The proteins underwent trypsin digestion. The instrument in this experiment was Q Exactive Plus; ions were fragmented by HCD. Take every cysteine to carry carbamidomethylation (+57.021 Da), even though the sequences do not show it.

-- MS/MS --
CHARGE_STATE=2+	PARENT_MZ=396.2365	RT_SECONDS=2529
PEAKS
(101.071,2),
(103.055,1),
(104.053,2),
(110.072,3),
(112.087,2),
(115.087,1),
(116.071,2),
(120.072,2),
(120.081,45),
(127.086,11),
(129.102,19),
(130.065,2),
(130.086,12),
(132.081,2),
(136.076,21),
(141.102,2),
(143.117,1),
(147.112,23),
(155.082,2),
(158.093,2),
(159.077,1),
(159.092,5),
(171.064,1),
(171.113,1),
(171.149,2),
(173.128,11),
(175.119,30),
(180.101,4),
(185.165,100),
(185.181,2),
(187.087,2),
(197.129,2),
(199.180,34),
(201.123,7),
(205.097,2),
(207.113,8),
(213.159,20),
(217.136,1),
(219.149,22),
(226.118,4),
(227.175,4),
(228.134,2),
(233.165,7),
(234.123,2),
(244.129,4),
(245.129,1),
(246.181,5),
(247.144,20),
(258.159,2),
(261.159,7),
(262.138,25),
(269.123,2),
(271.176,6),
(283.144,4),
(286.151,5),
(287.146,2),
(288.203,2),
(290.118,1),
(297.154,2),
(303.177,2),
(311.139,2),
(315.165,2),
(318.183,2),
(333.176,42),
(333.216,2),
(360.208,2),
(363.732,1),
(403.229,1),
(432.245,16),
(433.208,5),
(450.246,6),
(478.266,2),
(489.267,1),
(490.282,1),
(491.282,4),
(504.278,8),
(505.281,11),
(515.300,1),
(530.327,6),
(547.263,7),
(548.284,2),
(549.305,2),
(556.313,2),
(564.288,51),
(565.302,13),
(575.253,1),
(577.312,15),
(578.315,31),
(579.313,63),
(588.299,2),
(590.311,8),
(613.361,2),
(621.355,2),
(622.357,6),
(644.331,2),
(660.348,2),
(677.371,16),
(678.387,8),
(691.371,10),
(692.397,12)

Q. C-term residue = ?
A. K, that is, lysine.

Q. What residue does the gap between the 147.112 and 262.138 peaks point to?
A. Difference 115.026, in line with aspartate (D) (residue mass 115.027).

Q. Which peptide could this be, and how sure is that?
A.
- VIFVADK: high, 99%

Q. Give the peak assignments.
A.
a2 185.165
y5 579.313
immonium F 120.081
y3 333.176
y2 262.138
y1 147.112
int FV-28 219.149
b2 213.159
int FV 247.144
y1-18 129.102
y4 432.245
y6 692.397
y1-17 130.086
int IF 261.159
int IF-28 233.165
int FVAD 433.208
y2-18 244.129
y3-18 315.165
int FVA 318.183
int VA-28 143.117
int VA 171.113

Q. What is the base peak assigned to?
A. mz=185.165; ion=a2; description=the first 2 residues (VI), charge 1+, minus CO